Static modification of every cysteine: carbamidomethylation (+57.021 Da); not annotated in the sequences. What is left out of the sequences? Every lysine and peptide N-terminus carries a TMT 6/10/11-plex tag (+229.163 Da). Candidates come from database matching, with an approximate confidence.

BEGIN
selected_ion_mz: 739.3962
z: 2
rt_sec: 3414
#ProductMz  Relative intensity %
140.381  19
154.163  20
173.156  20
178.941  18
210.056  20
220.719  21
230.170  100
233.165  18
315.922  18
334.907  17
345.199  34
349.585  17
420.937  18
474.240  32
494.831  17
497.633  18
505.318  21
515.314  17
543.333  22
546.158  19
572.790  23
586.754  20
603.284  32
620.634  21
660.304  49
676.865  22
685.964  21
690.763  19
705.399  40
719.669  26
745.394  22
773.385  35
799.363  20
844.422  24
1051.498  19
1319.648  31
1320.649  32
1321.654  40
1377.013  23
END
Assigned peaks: 505.318 y2 +EK | 705.399 y4 +AE | 345.199 b1 +D | 474.240 b2 +E | 603.284 b3 +E | 660.304 b4 +G | 773.385 b5 +I | 844.422 b6 +A | 745.394 a5 | 230.170 cleaved tag
Candidates:
1. DEEGIAEEK: secure, 99%
Mods: only the fixed ones
Calculated mass: 1476.7713 Da
Intensity explained: 39%
Bonds covered: 7 of 8
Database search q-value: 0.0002
Source protein: Tyrosine-protein kinase JAK1 (Jak1, P52332)
Location: 606-614

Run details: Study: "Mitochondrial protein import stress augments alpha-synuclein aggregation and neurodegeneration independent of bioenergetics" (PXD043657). organism=Mus musculus. enzyme=trypsin. Measurements were performed with Orbitrap Fusion Lumos as the instrument.